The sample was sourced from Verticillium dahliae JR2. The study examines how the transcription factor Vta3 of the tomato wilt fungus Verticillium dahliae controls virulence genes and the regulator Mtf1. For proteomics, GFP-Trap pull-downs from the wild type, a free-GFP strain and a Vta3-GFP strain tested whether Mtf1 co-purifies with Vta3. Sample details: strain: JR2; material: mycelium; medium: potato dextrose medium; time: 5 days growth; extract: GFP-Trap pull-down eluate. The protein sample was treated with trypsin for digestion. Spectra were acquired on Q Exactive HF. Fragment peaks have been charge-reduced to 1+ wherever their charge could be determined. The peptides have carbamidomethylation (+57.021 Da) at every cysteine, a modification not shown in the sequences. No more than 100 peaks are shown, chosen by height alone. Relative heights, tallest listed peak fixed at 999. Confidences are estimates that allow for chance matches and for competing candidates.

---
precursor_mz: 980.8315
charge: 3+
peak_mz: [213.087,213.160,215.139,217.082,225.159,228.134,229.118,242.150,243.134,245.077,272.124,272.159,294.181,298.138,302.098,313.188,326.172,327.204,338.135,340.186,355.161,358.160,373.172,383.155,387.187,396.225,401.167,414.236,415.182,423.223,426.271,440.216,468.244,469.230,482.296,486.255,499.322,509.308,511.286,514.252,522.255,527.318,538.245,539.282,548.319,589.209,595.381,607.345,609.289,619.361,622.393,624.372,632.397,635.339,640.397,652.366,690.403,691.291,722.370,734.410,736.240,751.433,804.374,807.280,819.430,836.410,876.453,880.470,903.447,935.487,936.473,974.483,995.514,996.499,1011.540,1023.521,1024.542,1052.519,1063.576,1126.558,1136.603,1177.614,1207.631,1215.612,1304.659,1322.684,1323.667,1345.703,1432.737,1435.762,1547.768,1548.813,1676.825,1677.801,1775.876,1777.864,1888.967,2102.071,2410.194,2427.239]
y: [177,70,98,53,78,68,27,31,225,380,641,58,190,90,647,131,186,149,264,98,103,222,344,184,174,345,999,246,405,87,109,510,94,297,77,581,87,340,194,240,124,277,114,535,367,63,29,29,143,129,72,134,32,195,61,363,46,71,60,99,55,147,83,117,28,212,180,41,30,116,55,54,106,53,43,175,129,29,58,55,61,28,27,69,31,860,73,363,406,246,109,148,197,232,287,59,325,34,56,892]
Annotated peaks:
401.167 → b4+
2427.239 → y22+
302.098 → GDE internal
272.124 → b3+
486.255 → a5+
539.282 → PDLNV internal
440.216 → PDLN internal
1432.737 → y13+
415.182 → GDEI internal
652.366 → PDLNVL internal
1345.703 → y12+
373.172 → a4+
1888.967 → y17+
1775.876 → y16+
514.252 → b5+
358.160 → DEI internal
836.410 → y7+
1676.825 → y15+
294.181 → y2+
326.172 → IPD internal
383.155 → b4-H2O+
327.204 → LNV internal
609.289 → y5+
935.487 → y8+
538.245 → y4+
1547.768 → y14+
426.271 → NVLV internal
340.186 → EIP internal
468.244 → y8++
423.223 → y3+
722.370 → y6+
1063.576 → y9+
2410.194 → y22-NH3+
936.473 → y17-NH3++
2102.071 → y19+
1052.519 → b10+
1177.614 → y10+
Candidate: VGDEIPDLNVLVEDSPANKVNLADEFK
Conf.: confident
Chemical formula: C129H206N32O46; Calculated mass: 2939.4764 Da; Intensity explained: 54%; Source protein: Thioredoxin domain-containing protein (BJF96_g6968, A0A2J8BYL0); Species: Verticillium dahliae; Neutral mass: 2939.473 Da